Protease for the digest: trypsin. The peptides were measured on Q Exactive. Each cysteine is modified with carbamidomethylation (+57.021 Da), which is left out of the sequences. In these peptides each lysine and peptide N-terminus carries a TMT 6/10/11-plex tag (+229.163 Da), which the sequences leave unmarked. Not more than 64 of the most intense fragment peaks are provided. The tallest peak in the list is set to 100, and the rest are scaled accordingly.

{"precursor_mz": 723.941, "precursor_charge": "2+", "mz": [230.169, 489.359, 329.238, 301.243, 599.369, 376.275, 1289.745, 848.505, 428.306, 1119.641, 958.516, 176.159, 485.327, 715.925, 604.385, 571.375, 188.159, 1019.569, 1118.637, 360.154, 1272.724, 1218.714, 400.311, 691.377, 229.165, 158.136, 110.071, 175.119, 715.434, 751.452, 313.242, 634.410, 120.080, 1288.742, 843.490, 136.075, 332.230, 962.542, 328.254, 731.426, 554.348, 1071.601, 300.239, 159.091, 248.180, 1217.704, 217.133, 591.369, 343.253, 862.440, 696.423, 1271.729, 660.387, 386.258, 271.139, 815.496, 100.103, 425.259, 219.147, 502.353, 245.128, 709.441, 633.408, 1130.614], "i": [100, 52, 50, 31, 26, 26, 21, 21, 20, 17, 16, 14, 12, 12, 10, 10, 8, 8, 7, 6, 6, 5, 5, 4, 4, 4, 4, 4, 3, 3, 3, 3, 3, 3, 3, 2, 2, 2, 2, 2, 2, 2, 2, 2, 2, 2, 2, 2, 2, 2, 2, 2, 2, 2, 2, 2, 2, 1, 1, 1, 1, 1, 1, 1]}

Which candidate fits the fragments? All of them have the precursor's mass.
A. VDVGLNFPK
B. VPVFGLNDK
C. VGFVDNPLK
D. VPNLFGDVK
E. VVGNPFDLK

VVGNPFDLK, labeled E. Per candidate, the matched b and y ions number 4 for A, 4 for B, 8 for C, 4 for D and 16 for E.

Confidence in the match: confident
Assignments: immonium F = 120.080; internal PF-CO = 217.133; tag ion = 230.169; internal PF = 245.128; internal VGN = 271.139; a1 = 301.243; b1 = 329.238; internal PFD = 360.154; y1 = 376.275; a2 = 400.311; b2 = 428.306; b3 = 485.327; y2 = 489.359; a4 = 571.375; b4 = 599.369; y3 = 604.385; b5 = 696.423; y4 = 751.452; a6 = 815.496; b6 = 843.490; y5 = 848.505; b7 = 958.516; y6 = 962.542; y7 = 1019.569; b8 = 1071.601; y8 = 1118.637